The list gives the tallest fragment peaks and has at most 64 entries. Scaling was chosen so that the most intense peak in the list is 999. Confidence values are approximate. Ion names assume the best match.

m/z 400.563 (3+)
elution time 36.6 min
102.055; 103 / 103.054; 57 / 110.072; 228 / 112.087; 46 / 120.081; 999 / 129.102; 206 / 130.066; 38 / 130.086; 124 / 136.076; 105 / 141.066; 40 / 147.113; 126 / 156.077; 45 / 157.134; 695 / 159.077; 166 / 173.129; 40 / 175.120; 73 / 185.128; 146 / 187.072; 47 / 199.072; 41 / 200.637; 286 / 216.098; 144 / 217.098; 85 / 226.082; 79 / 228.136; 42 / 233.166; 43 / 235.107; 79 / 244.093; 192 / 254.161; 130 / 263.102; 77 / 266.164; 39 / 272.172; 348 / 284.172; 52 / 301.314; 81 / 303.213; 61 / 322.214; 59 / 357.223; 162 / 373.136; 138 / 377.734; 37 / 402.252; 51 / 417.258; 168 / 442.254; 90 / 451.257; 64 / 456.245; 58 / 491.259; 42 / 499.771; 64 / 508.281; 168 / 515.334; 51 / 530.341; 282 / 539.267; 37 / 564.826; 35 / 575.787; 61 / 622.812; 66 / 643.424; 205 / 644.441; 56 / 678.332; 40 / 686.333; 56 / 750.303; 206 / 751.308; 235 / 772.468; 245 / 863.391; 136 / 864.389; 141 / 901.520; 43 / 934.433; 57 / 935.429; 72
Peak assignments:
ion	m/z
a2	157.134
y4	530.341
y6	772.468
y1-H2O	129.102
y5	643.424
y3	417.258
y8 2+	508.281
b2	185.128
NEE internal	373.136
y1	147.113
y1-NH3	130.086
imm E	102.055
y7-H2O 2+	442.254
y7 2+	451.257
y8-NH3 2+	499.771
y2	303.213
y5 2+	322.214
imm R-NH3	112.087
y7	901.520
y6-H2O 2+	377.734
y9 2+	564.826
Suggested sequence: ALNEEIINRK, 0.99
Mods: none; Chemical formula: C51H90N16O17; Theoretical neutral mass: 1198.6670 Da; Cleavages seen: 9 of 9; Taxon: Mus musculus; Observed mass: 1198.667 Da

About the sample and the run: Taxonomy: Mus musculus. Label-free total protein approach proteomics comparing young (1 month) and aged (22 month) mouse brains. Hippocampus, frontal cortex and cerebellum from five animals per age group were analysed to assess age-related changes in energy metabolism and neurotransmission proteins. The sample: strain: C57BL/10J; extract: SDS lysate, MED FASP LysC and trypsin digest. Proteins were proteolysed with trypsin. Instrument = Q Exactive HF; fragmentation = HCD.